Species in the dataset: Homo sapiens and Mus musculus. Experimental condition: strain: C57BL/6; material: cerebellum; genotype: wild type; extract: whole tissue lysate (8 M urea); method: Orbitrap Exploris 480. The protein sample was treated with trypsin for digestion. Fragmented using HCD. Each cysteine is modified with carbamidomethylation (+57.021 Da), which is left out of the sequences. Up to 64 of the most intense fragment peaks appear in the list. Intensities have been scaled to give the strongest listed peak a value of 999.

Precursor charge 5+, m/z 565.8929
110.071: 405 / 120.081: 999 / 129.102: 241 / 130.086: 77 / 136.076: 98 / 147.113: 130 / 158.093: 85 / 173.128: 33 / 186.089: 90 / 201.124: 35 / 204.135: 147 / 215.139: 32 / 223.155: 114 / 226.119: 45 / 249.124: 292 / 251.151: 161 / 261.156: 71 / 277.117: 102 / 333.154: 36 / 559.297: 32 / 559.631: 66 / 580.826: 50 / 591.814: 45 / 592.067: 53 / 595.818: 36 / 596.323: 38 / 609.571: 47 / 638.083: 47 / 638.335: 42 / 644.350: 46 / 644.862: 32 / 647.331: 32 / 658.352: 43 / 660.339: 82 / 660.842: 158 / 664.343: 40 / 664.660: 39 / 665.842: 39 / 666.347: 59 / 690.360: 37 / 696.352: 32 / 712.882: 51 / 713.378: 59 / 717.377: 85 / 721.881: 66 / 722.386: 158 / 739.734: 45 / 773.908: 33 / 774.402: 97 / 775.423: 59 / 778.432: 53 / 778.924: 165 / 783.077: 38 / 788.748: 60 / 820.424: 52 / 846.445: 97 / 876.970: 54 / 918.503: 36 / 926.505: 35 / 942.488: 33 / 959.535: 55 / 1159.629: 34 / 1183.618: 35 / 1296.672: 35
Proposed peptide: FENAFLS[Formyl]HVISQHQSLLGNIRSDGK (confidence 0.80) / something unlisted (confidence 0.20)
Neutral mass: 2824.428 Da
Explained peaks:
110.071: 405 imm. H / 120.081: 999 imm. F / 129.102: 241 y1-H2O / 130.086: 77 y1-NH3 / 136.076: 98 unknown / 147.113: 130 y1 / 158.093: 85 NA-CO internal / 173.128: 33 IS-CO internal / 186.089: 90 NA internal / 201.124: 35 IS internal / 204.135: 147 y2 / 215.139: 32 unknown / 223.155: 114 unknown / 226.119: 45 unknown / 249.124: 292 a2 / 251.151: 161 unknown / 261.156: 71 unknown / 277.117: 102 b2 / 333.154: 36 NAF internal / 559.297: 32 unknown / 559.631: 66 unknown / 580.826: 50 unknown / 591.814: 45 unknown / 592.067: 53 unknown / 595.818: 36 unknown / 596.323: 38 unknown / 609.571: 47 unknown / 638.083: 47 unknown / 638.335: 42 unknown / 644.350: 46 y12²⁺ / 644.862: 32 unknown / 647.331: 32 unknown / 658.352: 43 y6-NH3 / 660.339: 82 unknown / 660.842: 158 unknown / 664.343: 40 unknown / 664.660: 39 unknown / 665.842: 39 unknown / 666.347: 59 unknown / 690.360: 37 unknown / 696.352: 32 unknown / 712.882: 51 y13²⁺ / 713.378: 59 y13²⁺ iso1 / 717.377: 85 unknown / 721.881: 66 unknown / 722.386: 158 unknown / 739.734: 45 y20³⁺ / 773.908: 33 unknown / 774.402: 97 unknown / 775.423: 59 unknown / 778.432: 53 unknown / 778.924: 165 unknown / 783.077: 38 unknown / 788.748: 60 y21³⁺ / 820.424: 52 y15²⁺ / 846.445: 97 y8 / 876.970: 54 y16²⁺ / 918.503: 36 unknown / 926.505: 35 y17²⁺ / 942.488: 33 y9-NH3 / 959.535: 55 y9 / 1159.629: 34 y11 / 1183.618: 35 unknown / 1296.672: 35 unknown